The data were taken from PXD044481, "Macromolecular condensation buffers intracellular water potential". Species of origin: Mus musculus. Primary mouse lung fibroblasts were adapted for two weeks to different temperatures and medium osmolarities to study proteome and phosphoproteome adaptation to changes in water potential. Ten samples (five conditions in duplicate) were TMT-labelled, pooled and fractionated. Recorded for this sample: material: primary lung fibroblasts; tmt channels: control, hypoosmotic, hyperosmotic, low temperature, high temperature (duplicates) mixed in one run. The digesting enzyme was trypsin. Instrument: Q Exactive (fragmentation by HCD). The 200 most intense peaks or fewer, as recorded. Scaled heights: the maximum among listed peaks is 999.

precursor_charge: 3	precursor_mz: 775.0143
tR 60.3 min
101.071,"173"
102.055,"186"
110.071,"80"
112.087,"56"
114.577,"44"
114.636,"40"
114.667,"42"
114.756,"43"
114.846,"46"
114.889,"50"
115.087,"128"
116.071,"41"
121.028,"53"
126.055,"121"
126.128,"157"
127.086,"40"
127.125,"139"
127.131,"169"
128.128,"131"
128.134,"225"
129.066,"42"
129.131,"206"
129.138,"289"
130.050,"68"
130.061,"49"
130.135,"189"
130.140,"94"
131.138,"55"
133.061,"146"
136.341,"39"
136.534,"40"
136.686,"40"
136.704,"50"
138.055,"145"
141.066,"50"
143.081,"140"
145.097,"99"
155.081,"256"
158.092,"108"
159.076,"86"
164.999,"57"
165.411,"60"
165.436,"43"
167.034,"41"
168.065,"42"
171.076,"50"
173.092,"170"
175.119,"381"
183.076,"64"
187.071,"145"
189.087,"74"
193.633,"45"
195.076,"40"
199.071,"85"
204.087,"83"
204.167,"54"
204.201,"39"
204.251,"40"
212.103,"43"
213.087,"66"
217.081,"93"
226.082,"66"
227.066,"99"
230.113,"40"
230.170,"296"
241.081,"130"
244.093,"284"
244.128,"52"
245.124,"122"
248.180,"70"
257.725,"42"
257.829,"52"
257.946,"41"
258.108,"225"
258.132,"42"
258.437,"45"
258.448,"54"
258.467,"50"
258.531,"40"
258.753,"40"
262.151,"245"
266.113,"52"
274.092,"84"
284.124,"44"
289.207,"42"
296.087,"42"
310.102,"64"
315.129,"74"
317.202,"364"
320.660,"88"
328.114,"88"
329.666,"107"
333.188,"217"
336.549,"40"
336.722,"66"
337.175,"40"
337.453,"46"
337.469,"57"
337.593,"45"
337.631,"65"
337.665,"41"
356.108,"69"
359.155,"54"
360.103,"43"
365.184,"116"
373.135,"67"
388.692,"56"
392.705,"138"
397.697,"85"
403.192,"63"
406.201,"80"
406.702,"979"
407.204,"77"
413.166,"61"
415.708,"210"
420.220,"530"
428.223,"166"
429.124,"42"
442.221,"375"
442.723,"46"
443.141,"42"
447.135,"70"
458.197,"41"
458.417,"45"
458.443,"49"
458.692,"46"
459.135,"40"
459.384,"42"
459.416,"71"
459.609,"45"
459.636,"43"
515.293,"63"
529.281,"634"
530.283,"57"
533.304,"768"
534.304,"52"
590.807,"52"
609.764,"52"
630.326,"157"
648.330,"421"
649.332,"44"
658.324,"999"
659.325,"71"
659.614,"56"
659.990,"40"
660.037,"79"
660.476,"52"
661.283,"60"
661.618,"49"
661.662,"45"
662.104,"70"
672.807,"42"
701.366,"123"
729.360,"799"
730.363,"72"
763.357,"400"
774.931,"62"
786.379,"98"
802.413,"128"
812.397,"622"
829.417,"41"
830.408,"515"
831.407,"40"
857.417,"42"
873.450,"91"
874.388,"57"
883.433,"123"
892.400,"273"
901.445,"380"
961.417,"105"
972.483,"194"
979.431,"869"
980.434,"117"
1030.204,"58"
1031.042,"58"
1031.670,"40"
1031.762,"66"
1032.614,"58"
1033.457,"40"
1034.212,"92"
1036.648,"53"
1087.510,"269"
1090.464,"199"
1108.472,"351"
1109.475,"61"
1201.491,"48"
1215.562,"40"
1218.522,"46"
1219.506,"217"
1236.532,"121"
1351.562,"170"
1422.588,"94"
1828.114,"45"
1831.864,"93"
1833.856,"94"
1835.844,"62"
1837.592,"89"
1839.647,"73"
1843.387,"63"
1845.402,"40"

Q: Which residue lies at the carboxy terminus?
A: Arginine, written R.

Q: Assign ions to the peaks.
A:
m/z 658.324: b(4)+
m/z 979.431: y(9)+
m/z 729.360: b(5)+
m/z 533.304: y(5)+
m/z 529.281: b(3)+
m/z 812.397: b(6)-H2O+
m/z 420.220: y(4)+
m/z 830.408: b(6)+
m/z 648.330: y(6)+
m/z 763.357: y(7)+
m/z 175.119: y(1)+
m/z 901.445: b(7)+
m/z 317.202: b(1)+
m/z 1108.472: y(10)+
m/z 230.170: cleaved tag
m/z 129.138: reporter
m/z 244.093: internal DQ
m/z 892.400: y(8)+
m/z 1087.510: b(9)+
m/z 155.081: internal AT-H2O
m/z 262.151: y(2)+
m/z 258.108: internal QE
m/z 128.134: reporter
m/z 333.188: y(3)+
m/z 1219.506: y(11)-NH3+
m/z 129.131: reporter
m/z 1090.464: y(10)-H2O+
m/z 972.483: b(8)+
m/z 130.135: reporter
m/z 102.055: immonium E
m/z 101.071: immonium Q
m/z 1351.562: y(12)+
m/z 173.092: internal AT
m/z 127.131: reporter
m/z 126.128: reporter
m/z 630.326: y(6)-H2O+
m/z 187.071: internal AD
m/z 143.081: internal AA
m/z 127.125: reporter
m/z 128.128: reporter
m/z 802.413: a(6)+
m/z 115.087: internal AA-CO
m/z 701.366: a(5)+
m/z 883.433: b(7)-H2O+
m/z 245.124: y(2)-NH3+
m/z 1236.532: y(11)+
m/z 980.434: y(9)+ 13C
m/z 158.092: y(1)-NH3+
m/z 961.417: y(9)-H2O+
m/z 145.097: internal AT-CO
m/z 1422.588: y(13)+
m/z 130.140: reporter
m/z 217.081: internal ES
m/z 873.450: a(7)+
m/z 159.076: internal SA
m/z 199.071: internal ES-H2O
m/z 315.129: internal ADQ
m/z 189.087: internal ES-CO
m/z 730.363: b(5)+ 13C
m/z 659.325: b(4)+ 13C
m/z 447.135: internal SEDD
m/z 373.135: internal DQE
m/z 213.087: internal PD
m/z 403.192: y(4)-NH3+
m/z 515.293: y(5)-H2O+
m/z 413.166: internal PDEA
m/z 1109.475: y(10)+ 13C
m/z 874.388: y(8)-H2O+
m/z 530.283: b(3)+ 13C
m/z 112.087: immonium R-NH3
m/z 131.138: reporter
m/z 359.155: internal TAAD
m/z 244.128: internal ATA
m/z 609.764: y(11)-H2O++
m/z 534.304: y(5)+ 13C
m/z 141.066: internal SA-H2O
m/z 1218.522: y(11)-H2O+
m/z 649.332: y(6)+ 13C
m/z 360.103: internal EDD
m/z 289.207: a(1)+
m/z 831.407: b(6)+ 13C
m/z 1215.562: b(10)+
m/z 230.113: internal QE-CO

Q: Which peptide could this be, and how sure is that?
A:
1. [TMT6plex]-SPDEATAADQESEDDLSASR | almost certain, 99%

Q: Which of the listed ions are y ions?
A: y1, y2, y3, y4, y5, y6, y7, y8, y9, y10, y11, y12 and y13.